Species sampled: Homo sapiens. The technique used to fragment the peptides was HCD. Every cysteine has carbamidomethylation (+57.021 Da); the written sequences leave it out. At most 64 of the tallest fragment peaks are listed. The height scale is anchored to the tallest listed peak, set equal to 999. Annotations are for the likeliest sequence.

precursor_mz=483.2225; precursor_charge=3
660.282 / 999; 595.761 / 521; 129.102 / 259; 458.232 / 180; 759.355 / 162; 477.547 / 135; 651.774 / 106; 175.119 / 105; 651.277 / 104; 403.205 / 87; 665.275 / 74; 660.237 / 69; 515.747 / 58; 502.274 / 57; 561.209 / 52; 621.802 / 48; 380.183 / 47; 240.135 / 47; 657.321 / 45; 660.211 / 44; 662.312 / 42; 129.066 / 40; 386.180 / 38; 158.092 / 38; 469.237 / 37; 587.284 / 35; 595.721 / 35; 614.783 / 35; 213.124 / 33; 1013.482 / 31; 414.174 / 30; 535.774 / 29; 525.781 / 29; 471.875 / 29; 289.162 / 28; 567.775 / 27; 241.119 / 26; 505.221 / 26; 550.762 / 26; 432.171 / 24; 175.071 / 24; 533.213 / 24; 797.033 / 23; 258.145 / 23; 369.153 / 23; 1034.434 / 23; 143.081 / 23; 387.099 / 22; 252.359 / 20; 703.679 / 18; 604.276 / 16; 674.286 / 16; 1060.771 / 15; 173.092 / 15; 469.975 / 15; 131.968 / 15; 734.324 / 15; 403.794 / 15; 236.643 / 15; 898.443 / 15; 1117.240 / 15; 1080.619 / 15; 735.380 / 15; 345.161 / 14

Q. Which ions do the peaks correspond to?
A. 158.092 (y1-NH3) | 175.119 (y1) | 240.135 (b2-H2O) | 241.119 (b2-NH3) | 258.145 (b2) | 289.162 (y3) | 380.183 (y7^2) | 386.180 (y4-NH3) | 403.205 (y4) | 458.232 (y8^2) | 477.547 (parent-NH3^3) | 502.274 (y5) | 515.747 (y9^2) | 561.209 (internal ECDR) | 595.761 (y10^2) | 651.277 (y11-H2O^2) | 651.774 (y11-NH3^2) | 660.282 (y11^2) | 662.312 (y6) | 759.355 (y7)

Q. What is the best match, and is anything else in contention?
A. KECDRPCVNGGR
Reliability: confident
Could also be: none

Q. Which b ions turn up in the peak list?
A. b2.